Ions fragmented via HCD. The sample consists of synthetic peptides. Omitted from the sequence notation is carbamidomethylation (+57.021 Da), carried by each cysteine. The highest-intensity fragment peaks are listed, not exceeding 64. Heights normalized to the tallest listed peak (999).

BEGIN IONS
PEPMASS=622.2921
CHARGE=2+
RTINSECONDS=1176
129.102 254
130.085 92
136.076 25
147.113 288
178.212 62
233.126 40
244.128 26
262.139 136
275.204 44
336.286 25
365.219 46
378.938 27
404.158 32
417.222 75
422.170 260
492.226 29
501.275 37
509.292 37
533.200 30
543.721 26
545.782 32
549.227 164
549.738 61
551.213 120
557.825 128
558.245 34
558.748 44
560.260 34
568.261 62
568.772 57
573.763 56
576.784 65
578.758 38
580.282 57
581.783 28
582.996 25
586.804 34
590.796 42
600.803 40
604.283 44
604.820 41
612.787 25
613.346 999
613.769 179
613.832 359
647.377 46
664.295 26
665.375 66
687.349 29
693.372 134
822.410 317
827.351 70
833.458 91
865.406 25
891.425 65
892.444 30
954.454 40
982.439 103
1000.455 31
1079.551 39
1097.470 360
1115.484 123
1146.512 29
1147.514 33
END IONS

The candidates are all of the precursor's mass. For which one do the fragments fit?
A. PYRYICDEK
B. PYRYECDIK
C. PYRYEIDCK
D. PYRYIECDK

Candidate D.

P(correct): 99%
Matched peaks:
129.102	y1-H2O
130.085	y1-NH3
136.076	imm(Y)
147.113	y1
233.126	a2
244.128	y2-H2O
262.139	y2
404.158	y3-H2O
417.222	b3
422.170	y3
492.226	y7²⁺
533.200	y4-H2O
551.213	y4
573.763	y8²⁺
580.282	b4
613.769	prec-NH3²⁺
664.295	y5
665.375	a5
693.372	b5
822.410	b6
827.351	y6
982.439	b7
1097.470	b8
1146.512	y8
1147.514	y8 isotope